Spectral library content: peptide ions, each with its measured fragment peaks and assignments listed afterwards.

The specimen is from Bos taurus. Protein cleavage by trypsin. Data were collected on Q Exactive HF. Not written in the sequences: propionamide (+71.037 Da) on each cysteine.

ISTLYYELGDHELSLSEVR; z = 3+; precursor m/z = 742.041
169.13,9
171.11,7 internal LG
173.13,31 a2
175.12,23 y1
183.11,8 b2-H2O
187.14,32 internal TL-CO
197.13,8 internal TL-H2O
201.12,22 b2
212.97,12
215.14,16 internal TL
227.10,5
240.13,5
249.16,11 internal LY-CO
265.12,7 internal YE-CO
266.15,15
274.19,33 y2
277.15,7 internal LY
284.16,54 b3-H2O
286.14,7 internal LGD
293.11,13 internal YE
299.14,14 internal YY-CO
300.15,6 internal ELG
302.17,17 b3
327.13,11 internal YY
360.19,10 internal TLY-H2O
378.20,9 internal TLY
387.26,9
397.25,6 b4-H2O
406.19,6 internal YEL
447.22,7
456.17,16 internal YYE
465.23,7 internal STLY
490.26,15 y4
535.28,12 y9²⁺
566.37,6
603.34,10 y5
621.31,16 y11²⁺
634.39,6
669.33,8 y12-NH3²⁺
677.85,40 y12²⁺
686.44,5
690.38,33 y6
733.36,15 y13-H2O²⁺
803.46,27 y7
807.39,6
814.90,8 y14-H2O²⁺
823.90,67 y14²⁺
896.42,8 y15-H2O²⁺
905.43,100 y15²⁺
906.92,5
932.51,26 y8
961.98,33 y16²⁺
962.47,30
1003.49,5 y17-H2O²⁺
1012.50,24 y17²⁺
1019.58,14
1038.00,10
1056.02,31 y18²⁺
1069.56,25 y9
1184.58,15 y10
1241.61,43 y11
1354.69,20 y12
1483.72,10 y13
1646.78,7 y14
Estimated confidence: 0.99

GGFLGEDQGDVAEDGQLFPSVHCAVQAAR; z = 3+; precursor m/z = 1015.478
215.14,10
227.18,27
262.12,60 b3
296.20,23
303.57,17
314.21,36
347.23,23
349.42,10
364.66,10
371.09,10
398.45,10
409.28,17
460.31,14
463.73,13 y8²⁺
589.35,13
605.31,41 y11²⁺
644.28,14
678.85,22 y12²⁺
685.31,12
718.39,13
789.40,14 y7
827.92,26 y15²⁺
868.41,10
885.42,15
886.45,12
889.46,73
890.45,41
926.46,28 y8
949.96,12 y17²⁺
950.46,17 y17²⁺ 13C
957.48,12
960.49,77
985.48,24 y18²⁺
1025.53,14 y9
1035.00,14 y19²⁺
1035.52,21
1073.59,61
1112.56,14 y10
1121.05,15 y21²⁺
1121.55,30 y21²⁺ 13C
1122.03,13
1144.62,29
1209.62,100 y11
1242.58,12 y23²⁺
1258.67,30
1259.66,25
1307.63,12
1326.58,11
1327.58,16
1335.60,29 y25²⁺
1356.67,32 y12
1360.09,11
1379.71,11
1388.69,16
1502.72,27
1603.75,18
1604.76,35
1654.81,12
1655.85,13
1804.88,22
2388.72,13
Estimated confidence: 0.99

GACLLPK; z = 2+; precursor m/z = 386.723
70.07,14 imm. P
72.08,4
84.08,11 imm. K-NH3
86.10,30 imm. L/I
101.07,78 a2
101.08,2
101.11,3 imm. K
102.06,3
104.02,18
120.08,2
128.08,2
129.07,44 b2
129.10,14 y1-H2O
130.03,3
130.09,5 y1-NH3
132.08,2
147.06,39
147.07,2
147.11,16 y1
159.09,5
170.06,2
175.12,4
183.11,3
183.15,2 internal LP-CO
198.09,5
204.13,4
209.13,2
211.14,3 internal LP
212.97,5
218.10,4 internal AC-CO
226.15,15 y2-H2O
227.14,2 y2-NH3
232.07,2
242.13,1
244.12,1
244.17,100 y2
246.09,3 internal AC
254.15,1
258.09,2
260.14,9 internal CL-CO
262.69,2
266.15,2
275.12,3 a3
283.18,3
285.20,2
288.14,18 internal CL
303.11,15 b3
311.17,10
322.69,14 y5²⁺
353.22,2
357.25,19 y3
358.21,4 y6²⁺
369.19,1
376.22,2
401.22,13 internal CLL
416.20,2 b4
470.33,15 y4
485.28,3
524.34,11
528.28,2
529.28,2 b5
573.34,6
586.33,3
644.38,21 y5
Estimated confidence: 0.99

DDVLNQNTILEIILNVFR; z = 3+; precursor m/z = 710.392
149.13,5
150.05,4
158.09,6 y1-NH3
175.12,18 y1
185.06,5
197.13,6 internal TI-H2O
199.18,13 internal IL-CO
203.07,10 a2
215.14,8 internal TI
226.08,7
227.17,7 internal IL
228.13,8 internal LN
231.06,30 b2
243.11,11 internal NQ
243.13,19 internal LE
253.46,5
284.12,5
302.13,13 a3
303.56,10
305.16,7 y2-NH3
311.17,6
322.19,20 y2
330.13,56 b3
397.50,4
421.26,13 y3
440.19,7
443.22,6 b4
506.28,4
518.27,6 y4-NH3
535.30,78 y4
546.27,9
553.27,11
571.28,7
608.73,5
628.30,5
648.38,100 y5
667.35,6
684.37,7
761.34,3
761.46,89 y6
796.38,5
813.40,5
874.55,44 y7
882.39,12 b8-H2O
883.37,9 b8-NH3
900.40,14 b8
925.44,5
941.34,6
978.46,6
986.57,6 y8-NH3
995.48,8 b9-H2O
996.46,17 b9-NH3
1003.59,45 y8
1013.50,10
1088.92,5
1116.68,53 y9
1229.75,9 y10
1238.57,9
1255.61,9 b11
1257.71,5
Estimated confidence: 0.99